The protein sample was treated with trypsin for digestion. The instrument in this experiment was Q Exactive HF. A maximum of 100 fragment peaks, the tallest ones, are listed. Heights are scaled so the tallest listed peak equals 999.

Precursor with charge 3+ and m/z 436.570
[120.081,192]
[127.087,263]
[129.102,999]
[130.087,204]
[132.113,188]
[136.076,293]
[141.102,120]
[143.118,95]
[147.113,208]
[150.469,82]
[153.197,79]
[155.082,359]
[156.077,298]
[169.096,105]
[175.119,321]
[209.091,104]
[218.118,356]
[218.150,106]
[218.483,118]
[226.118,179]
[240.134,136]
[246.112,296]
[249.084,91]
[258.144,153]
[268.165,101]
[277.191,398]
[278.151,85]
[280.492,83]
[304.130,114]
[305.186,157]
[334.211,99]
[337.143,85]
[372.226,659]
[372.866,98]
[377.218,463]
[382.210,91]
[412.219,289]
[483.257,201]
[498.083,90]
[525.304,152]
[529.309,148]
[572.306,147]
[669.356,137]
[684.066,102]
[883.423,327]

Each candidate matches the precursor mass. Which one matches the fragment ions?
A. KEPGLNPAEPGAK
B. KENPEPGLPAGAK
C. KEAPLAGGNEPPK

Option A. Matched b and y ions stand at 8 for A, 3 for B and 2 for C.

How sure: 0.99
Assigned peaks: 129.102 is y1-H2O; 372.226 is y4; 412.219 is b4; 147.113 is y1; 130.087 is y1-NH3; 483.257 is y5-H2O; 226.118 is PGA internal; 258.144 is b2; 525.304 is b5; 572.306 is y6; 669.356 is y7; 240.134 is b2-H2O; 218.150 is y2; 169.096 is b3-H2O++; 268.165 is PGL internal; 382.210 is PGLN internal